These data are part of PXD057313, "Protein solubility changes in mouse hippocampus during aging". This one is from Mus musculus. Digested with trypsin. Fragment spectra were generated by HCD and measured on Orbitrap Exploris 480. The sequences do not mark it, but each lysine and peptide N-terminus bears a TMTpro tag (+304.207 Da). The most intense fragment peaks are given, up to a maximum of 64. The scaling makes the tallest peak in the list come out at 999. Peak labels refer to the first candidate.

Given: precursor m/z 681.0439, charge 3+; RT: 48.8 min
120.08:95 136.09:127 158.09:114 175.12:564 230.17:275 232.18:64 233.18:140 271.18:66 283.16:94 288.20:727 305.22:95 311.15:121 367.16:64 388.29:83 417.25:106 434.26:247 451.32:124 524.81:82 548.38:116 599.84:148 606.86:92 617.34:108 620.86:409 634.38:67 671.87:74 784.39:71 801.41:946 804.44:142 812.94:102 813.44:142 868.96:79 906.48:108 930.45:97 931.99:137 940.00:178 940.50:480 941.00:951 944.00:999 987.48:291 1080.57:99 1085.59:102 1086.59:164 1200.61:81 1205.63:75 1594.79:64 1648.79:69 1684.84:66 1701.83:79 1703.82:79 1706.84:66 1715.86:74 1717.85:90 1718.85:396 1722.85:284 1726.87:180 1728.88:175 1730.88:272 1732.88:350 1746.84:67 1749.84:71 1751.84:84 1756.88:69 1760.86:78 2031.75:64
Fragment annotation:
| m/z | ion |
|---|---|
| 175.12 | y_1 |
| 288.20 | y_2 |
| 417.25 | y_3 |
| 801.41 | y_7 |
| 930.45 | y_8 |
| 987.48 | y_9 |
| 804.44 | y_12^2 |
| 434.26 | b_1 |
| 620.86 | b_6^2 |
| 812.94 | b_10^2 |
| 158.09 | y_1-NH3 |
| 271.18 | y_2-NH3 |
| 784.39 | y_7-NH3 |
| 868.96 | b_11-NH3^2 |
| 305.22 | tag ion |
| 813.44 | b_10^2 isotope |
Sequences that fit:
1. ETSKGEPGTEEIR - confident, 99%
Chemical formula: C74[13C]14H147N19[15N]4O31
Theoretical neutral mass: 2040.0984 Da
Mass error: +5.6 ppm
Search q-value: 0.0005
Source protein: Alpha-taxilin (Txlna, Q6PAM1)
Location: 134-146
Organism: Mus musculus
Order taken from the database: T2-K4, P7-E10